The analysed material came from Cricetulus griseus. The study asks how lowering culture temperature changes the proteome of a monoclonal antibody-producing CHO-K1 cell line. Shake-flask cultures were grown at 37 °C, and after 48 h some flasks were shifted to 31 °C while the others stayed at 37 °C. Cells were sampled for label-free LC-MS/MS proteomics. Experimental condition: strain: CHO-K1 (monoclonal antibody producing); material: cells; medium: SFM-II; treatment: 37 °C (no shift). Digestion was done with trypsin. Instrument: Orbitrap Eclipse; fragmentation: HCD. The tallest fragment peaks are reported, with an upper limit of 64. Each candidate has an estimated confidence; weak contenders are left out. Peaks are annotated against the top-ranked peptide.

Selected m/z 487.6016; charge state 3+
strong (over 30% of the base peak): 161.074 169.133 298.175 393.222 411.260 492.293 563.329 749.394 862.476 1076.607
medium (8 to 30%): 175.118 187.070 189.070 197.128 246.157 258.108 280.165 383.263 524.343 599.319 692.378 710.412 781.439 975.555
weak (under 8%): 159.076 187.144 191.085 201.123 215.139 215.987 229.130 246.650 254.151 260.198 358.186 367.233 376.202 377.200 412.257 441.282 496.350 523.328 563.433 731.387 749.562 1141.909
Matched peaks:
mz,ion
175.12,y1+ +R
246.16,y2+ +A
393.22,y3+ +F
492.29,y4+ +V
246.65,y4++
563.33,y5+ +A
692.38,y6+ +E
749.39,y7+ +G
862.48,y8+ +I
975.56,y9+ +L
1076.61,y10+ +T
189.07,b2+ +GM
599.32,b6+
229.13,y2-NH3+
376.20,y3-NH3+
731.39,y7-H2O+
161.07,a2+
159.08,int. GE-CO
169.13,int. PV-CO
187.07,int. GE
187.14,int. TL-CO
197.13,int. PV
201.12,int. VT
215.14,int. TL
258.11,int. GEA
280.17,int. PVT-H2O
298.18,int. PVT
411.26,int. PVTL
524.34,int. PVTLI
Possible peptides:
  GMPVTLIGEAVFAR (confident, 99%)
Elemental formula: C66H109N17O18S
Theoretical neutral mass: 1459.7857 Da
Bonds covered: 11 of 13
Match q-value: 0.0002
Specificity: one end was not made by the enzyme
Order not fixed by the main ion series: G1-M2, P3-V4